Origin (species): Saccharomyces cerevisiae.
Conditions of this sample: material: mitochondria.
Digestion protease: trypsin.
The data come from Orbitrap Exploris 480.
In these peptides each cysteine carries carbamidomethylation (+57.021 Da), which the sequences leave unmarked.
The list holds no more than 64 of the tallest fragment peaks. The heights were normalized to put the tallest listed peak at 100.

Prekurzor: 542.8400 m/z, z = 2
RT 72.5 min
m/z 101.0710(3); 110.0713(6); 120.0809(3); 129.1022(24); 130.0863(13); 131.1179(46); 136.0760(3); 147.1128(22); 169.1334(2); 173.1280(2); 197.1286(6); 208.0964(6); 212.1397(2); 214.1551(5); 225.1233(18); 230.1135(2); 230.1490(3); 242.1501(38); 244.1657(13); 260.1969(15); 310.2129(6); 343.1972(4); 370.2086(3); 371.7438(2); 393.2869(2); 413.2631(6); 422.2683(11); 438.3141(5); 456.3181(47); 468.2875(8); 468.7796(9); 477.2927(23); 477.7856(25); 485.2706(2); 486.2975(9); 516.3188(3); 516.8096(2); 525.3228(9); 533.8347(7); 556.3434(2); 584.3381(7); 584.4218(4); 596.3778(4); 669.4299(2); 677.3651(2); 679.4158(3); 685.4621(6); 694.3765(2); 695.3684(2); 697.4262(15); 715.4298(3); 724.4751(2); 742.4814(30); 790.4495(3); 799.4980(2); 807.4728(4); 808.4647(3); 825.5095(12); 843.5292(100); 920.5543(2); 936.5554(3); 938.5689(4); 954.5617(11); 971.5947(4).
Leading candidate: LQTGTKPVLK
Reliability: confident
Chemical formula: C49H89N13O14
Calculated mass: 1083.6652 Da
Share of listed intensity explained: 71%
Backbone bonds with an ion: 7 of 9
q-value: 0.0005
Protein match: Cytochrome b-c1 complex subunit 1, mitochondrial (COR1, P07256)
Neutral mass: 1083.665 Da
Cleavage: one end was not made by the enzyme
Fragment ions:
imm. Q	101.0710
y1-H2O	129.1022
y1-NH3	130.0863
y1	147.1128
internal PV-CO	169.1334
internal PV	197.1286
internal TK-H2O	212.1397
a2	214.1551
b2-NH3	225.1233
internal QT	230.1135
internal TK	230.1490
b2	242.1501
y2	260.1969
internal PVL	310.2129
b3	343.1972
y7²⁺	371.7438
y8-H2O²⁺	413.2631
y8²⁺	422.2683
y4	456.3181
y9-H2O²⁺	477.2927
y9-NH3²⁺	477.7856
y9²⁺	486.2975
precursor-H2O²⁺	533.8347
y6	685.4621
y7-H2O	724.4751
y7	742.4814
b8-H2O	807.4728
y8	843.5292
b9-H2O	920.5543
b9	938.5689
y9-NH3	954.5617
y9	971.5947